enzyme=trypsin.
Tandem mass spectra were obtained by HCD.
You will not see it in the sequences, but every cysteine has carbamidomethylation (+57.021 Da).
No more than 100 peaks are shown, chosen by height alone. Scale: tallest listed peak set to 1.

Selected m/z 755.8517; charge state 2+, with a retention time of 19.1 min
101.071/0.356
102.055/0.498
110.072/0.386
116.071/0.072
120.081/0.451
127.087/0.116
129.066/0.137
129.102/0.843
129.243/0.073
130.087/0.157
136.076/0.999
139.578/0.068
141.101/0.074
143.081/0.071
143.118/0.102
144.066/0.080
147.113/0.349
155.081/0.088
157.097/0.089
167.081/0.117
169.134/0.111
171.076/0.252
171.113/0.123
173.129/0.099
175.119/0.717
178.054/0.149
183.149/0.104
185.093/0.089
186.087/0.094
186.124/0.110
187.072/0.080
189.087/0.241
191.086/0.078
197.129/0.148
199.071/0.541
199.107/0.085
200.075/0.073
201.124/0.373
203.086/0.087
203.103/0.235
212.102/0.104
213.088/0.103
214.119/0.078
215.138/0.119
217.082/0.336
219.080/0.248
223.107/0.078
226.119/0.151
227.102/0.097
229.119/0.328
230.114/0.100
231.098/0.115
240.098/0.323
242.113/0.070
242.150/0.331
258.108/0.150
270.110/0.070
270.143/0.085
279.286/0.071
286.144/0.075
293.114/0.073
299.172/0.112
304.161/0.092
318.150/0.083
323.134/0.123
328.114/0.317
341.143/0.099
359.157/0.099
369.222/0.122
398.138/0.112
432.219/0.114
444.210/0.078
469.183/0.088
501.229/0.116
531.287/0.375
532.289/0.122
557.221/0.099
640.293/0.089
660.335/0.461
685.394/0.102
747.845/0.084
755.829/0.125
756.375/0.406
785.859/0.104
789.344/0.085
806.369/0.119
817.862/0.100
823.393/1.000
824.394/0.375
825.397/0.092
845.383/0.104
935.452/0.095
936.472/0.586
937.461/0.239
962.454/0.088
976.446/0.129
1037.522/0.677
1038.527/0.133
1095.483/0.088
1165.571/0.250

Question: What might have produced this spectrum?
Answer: DTEQTLYQ(deam)VQER (very high, 99%)

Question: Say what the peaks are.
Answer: 101.071 imm. Q; 102.055 imm. E; 136.076 imm. Y; 175.119 y1; 189.087 a2; 199.071 b2-H2O; 200.075 b2-H2O isotope; 217.082 b2; 304.161 y2; 328.114 b3-H2O; 341.143 TEQ-H2O internal; 359.157 TEQ internal; 432.219 y3; 531.287 y4; 532.289 y4 isotope; 557.221 b5-H2O; 660.335 y5; 806.369 y6-NH3; 823.393 y6; 824.394 y6 isotope; 825.397 y6 2nd isotope; 936.472 y7; 1037.522 y8; 1038.527 y8 isotope; 1165.571 y9

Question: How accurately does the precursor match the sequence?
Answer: Expected m/z 755.8546; deviation -3.9 ppm.

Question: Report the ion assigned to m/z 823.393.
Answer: That's y6 at m/z 823.393, in other words the last 6 residues (YQVQER), charge 1+.

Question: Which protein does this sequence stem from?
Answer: Laminin subunit beta-2 (LAMB2, P55268), residues 1634 to 1645.